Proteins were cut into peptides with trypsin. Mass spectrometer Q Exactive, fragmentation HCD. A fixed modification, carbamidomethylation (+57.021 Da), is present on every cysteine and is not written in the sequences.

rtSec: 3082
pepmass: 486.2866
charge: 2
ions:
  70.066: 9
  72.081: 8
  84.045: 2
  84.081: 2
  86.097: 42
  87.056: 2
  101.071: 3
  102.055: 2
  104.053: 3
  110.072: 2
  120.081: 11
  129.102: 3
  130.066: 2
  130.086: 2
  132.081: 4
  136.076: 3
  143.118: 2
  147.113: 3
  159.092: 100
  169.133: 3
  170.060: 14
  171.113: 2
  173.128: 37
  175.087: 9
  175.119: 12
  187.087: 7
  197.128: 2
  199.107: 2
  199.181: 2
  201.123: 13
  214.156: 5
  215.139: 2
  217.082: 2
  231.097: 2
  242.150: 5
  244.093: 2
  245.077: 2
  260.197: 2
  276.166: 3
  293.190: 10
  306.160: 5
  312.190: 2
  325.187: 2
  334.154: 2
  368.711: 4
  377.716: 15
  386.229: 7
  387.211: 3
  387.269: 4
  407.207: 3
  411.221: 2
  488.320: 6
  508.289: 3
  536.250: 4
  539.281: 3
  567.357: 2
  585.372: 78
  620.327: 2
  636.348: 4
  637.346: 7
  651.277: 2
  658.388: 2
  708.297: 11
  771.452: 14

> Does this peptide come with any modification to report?
No, none.

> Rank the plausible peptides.
SLWPTLVR, probability 98%

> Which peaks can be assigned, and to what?
W immonium (159.092), y5+ (585.372), L/I immonium (86.097), a2+ (173.128), y6-NH3++ (377.716), y6+ (771.452), b2+ (201.123), y1+ (175.119), y5++ (293.190), P immonium (70.066), V immonium (72.081), y6++ (386.229), y4+ (488.320), y3+ (387.269), int(TL-H2O) (197.128), y5-H2O+ (567.357), int(PT) (199.107), int(TL) (215.139), int(PTL) (312.190), int(PT-CO) (171.113)

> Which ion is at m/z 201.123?
Identity of m/z 201.123: b2+ - the first 2 residues (SL), charge 1+.

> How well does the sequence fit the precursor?
Error in ppm: -1.4 (calculated m/z 486.2873).

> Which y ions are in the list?
y1, y3, y4, y5 and y6.